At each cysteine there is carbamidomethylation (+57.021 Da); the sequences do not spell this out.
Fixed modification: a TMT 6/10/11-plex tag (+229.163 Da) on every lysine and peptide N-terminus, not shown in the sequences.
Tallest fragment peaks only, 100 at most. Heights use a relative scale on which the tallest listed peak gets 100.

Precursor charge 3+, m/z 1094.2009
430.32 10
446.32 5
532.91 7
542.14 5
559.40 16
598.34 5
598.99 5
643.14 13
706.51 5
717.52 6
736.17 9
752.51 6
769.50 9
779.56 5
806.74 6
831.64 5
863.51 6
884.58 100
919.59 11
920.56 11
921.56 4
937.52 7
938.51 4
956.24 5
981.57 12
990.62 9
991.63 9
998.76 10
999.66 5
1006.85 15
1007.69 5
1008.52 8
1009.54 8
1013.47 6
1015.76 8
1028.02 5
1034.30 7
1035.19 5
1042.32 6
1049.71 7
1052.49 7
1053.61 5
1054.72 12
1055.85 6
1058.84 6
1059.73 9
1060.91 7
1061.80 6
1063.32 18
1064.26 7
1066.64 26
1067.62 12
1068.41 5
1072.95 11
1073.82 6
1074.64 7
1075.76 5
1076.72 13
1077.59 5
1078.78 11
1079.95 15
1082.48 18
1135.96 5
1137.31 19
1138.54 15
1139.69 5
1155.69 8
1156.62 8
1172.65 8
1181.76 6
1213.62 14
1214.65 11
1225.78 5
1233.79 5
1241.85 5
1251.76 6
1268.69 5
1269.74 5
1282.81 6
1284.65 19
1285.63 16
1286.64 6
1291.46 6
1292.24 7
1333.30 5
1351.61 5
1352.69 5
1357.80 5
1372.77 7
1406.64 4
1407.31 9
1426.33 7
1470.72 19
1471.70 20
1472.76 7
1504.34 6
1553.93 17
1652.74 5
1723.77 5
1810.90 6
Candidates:
1. AEPPQCTSLAWSADGQ[Ammonia-loss]TLFAGYTDNLVR - more likely than not
Neutral mass: 3279.581 Da
Fragment ions: 430.32 b2, 598.34 y5-H2O, 717.52 y6, 752.51 b5, 769.50 y14 2+, 884.58 a6, 919.59 y8-H2O, 920.56 y8-NH3, 921.56 y8-NH3 M+1, 937.52 y8, 938.51 y8 M+1, 1006.85 b17 2+, 1008.52 y9, 1013.47 b7, 1054.72 b18-H2O 2+, 1063.32 b18 2+, 1137.31 b19 2+, 1155.69 y10, 1156.62 y10 M+1, 1172.65 b20 2+, 1213.62 b9, 1214.65 b9 M+1, 1268.69 y11, 1269.74 y11 M+1, 1282.81 b22 2+, 1284.65 b10, 1285.63 b10 M+1, 1333.30 b23 2+, 1351.61 y12-H2O, 1352.69 y12-NH3, 1426.33 y26 2+, 1470.72 b11, 1471.70 b11 M+1, 1504.34 b26 2+, 1553.93 b27 2+, 1652.74 y15, 1723.77 y16, 1810.90 y17

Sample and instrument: Species: Homo sapiens. Digestion enzyme: trypsin. Note that the data were acquired on Orbitrap Fusion Lumos with CID fragmentation. Fragment m/z values are accurate only to about 0.5.